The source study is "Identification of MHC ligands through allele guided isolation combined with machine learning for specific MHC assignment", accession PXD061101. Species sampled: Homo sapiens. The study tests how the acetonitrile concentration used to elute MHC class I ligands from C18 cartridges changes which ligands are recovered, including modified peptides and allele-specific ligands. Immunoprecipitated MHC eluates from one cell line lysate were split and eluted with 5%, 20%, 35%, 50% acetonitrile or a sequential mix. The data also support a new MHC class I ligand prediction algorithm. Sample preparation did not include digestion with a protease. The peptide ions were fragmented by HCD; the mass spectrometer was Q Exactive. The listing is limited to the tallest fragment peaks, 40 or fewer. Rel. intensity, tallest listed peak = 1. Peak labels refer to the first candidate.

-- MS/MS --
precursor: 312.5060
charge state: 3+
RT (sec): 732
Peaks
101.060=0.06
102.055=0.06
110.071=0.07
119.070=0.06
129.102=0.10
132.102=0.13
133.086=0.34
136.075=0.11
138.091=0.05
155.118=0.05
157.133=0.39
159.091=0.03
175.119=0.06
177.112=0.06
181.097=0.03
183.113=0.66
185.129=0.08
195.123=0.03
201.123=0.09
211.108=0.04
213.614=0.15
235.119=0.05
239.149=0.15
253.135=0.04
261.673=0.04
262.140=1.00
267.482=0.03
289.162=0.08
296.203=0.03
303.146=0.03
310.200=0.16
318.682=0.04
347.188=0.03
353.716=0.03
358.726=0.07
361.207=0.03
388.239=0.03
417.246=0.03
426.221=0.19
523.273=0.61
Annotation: a(1) 102.055; H immonium 110.071; int AI-CO 157.133; y(1) 175.119; int AI 185.129; a(2) 201.123; b(2)-H2O 211.108; y(3)^2 213.614; int PH 235.119; y(4)^2 262.140; y(2) 289.162; y(5)^2 318.682; y(3) 426.221; y(4) 523.273
Peptide matches: {"EVAIPHNR": "99%"}
PTMs: none | Molecular formula: C40H66N14O12 | Theoretical neutral mass: 934.4985 Da | Share of listed intensity explained: 54% | Bond coverage: 5 of 7 | Organism: Homo sapiens | Stretches of unproven order: E1-A3